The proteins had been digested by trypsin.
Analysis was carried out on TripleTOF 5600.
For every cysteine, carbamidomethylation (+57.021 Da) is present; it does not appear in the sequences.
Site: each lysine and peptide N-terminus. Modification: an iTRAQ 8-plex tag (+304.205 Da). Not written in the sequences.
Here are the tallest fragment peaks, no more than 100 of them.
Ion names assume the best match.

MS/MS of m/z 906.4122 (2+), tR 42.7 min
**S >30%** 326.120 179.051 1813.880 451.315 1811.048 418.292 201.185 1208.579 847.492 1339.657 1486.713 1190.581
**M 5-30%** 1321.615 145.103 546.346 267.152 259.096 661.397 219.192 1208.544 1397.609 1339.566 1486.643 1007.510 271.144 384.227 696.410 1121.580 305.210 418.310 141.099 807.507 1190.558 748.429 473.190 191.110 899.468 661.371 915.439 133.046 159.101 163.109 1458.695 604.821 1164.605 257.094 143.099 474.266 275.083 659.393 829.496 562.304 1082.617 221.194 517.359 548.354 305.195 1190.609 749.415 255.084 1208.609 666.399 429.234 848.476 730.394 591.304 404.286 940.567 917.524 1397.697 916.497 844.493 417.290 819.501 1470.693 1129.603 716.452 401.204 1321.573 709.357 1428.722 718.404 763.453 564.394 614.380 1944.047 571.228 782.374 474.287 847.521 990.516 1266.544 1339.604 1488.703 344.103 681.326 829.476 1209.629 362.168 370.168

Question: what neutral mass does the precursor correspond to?
1810.810 Da = 2 × (m/z − 1.00728).

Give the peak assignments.
ion	m/z
y2	326.12
y1	179.05
b1	418.29
b8	1208.58
b5	847.49
b10	1486.71
b8-H2O	1190.58
b9-H2O	1321.62
b2	546.35
b6	1007.51
b4	748.43
y3	473.19
b3	661.37
b4-H2O	730.39
b9	1339.60
b5-H2O	829.48

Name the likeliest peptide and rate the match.
1. LQDSVCNSMFFC - firm, 99%

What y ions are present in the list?
y1, y2 and y3.

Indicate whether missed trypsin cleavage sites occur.
None present.

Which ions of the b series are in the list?
b1, b2, b3, b4, b5, b6, b8, b9 and b10.